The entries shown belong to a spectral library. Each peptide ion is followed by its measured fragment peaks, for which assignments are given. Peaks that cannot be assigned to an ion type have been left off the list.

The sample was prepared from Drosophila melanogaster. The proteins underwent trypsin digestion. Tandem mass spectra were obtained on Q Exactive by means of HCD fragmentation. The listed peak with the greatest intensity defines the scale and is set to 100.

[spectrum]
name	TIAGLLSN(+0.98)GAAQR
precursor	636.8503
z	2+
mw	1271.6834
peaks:
101.071/12% [imm. Q];
129.066/6% [internal AG];
143.081/6% [internal AA];
143.118/9% [internal GL-CO];
157.133/4% [internal IA-CO];
158.092/4% [y1-NH3];
171.113/6% [internal GL];
173.128/11% [internal LS-CO];
175.119/26% [y1];
183.113/4% [internal LS-H2O];
185.128/5% [internal IA];
187.144/100% [a2];
197.128/16% [b2-H2O];
199.181/7% [internal LL-CO];
201.123/11% [internal LS];
203.066/4% [internal SN(+0.98)];
215.139/44% [b2];
227.175/4% [internal LL];
242.150/23% [internal IAG];
244.092/22% [internal N(+0.98)GA];
286.176/5% [b3];
303.177/4% [y2];
325.187/19% [b4-H2O];
343.197/15% [b4];
428.284/5% [a5];
438.271/12% [b5-H2O];
456.281/5% [b5];
502.273/59% [y5];
600.277/4% [y6-NH3];
617.301/31% [y6];
686.325/4% [y7-H2O];
704.331/65% [y7];
817.415/42% [y8];
930.504/8% [y9];
987.521/18% [y10];
1058.559/37% [y11]
Reliability: 99%

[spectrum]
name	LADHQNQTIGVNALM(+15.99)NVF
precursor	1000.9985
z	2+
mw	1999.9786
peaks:
101.071/8% [imm. Q];
110.072/19% [imm. H];
120.081/21% [imm. F];
129.102/18% [internal GV-CO];
157.097/9% [internal GV];
158.092/7% [internal NA-CO];
186.088/17% [internal NA];
186.124/55% [internal VN-CO];
214.119/44% [internal VN];
234.091/9% [internal M(+15.99)N-CO];
253.094/7% [internal DH];
261.127/19% [internal LM(+15.99)];
262.086/96% [internal M(+15.99)N];
266.124/8% [internal HQ];
271.140/20% [internal GVN];
299.171/25% [internal NAL];
332.164/12% [internal ALM(+15.99)];
342.178/27% [internal GVNA];
361.154/79% [internal M(+15.99)NV];
375.169/33% [internal LM(+15.99)N];
409.220/18% [a4];
437.215/21% [b4];
474.240/20% [internal LM(+15.99)NV];
502.250/7% [b9-H2O^2+];
526.238/9% [y4];
531.258/8% [b10-NH3^2+];
539.767/16% [b10^2+];
565.273/49% [b5];
580.297/8% [b11-H2O^2+];
589.305/8% [b11^2+];
637.318/9% [b12-H2O^2+];
637.811/12% [b12-NH3^2+];
646.326/19% [b12^2+];
672.838/17% [b13-H2O^2+];
673.333/24% [b13-NH3^2+];
679.315/30% [b6];
681.841/100% [b13^2+];
779.381/9% [a7];
789.365/8% [b7-H2O];
790.348/13% [b7-NH3];
807.374/60% [b7];
890.412/49% [b8-H2O];
908.423/48% [b8];
993.507/14% [a9];
1003.495/51% [b9-H2O];
1021.506/73% [b9];
1060.519/7% [b10-H2O];
1061.505/8% [b10-NH3];
1078.528/47% [b10];
1149.601/14% [a11];
1160.576/10% [b11-NH3];
1177.598/54% [b11];
1274.615/8% [b12-NH3];
1291.638/26% [b12];
1345.658/8% [b13-NH3];
1362.679/31% [b13];
1458.746/8% [b14-NH3];
1475.760/22% [b14]
Reliability: 99%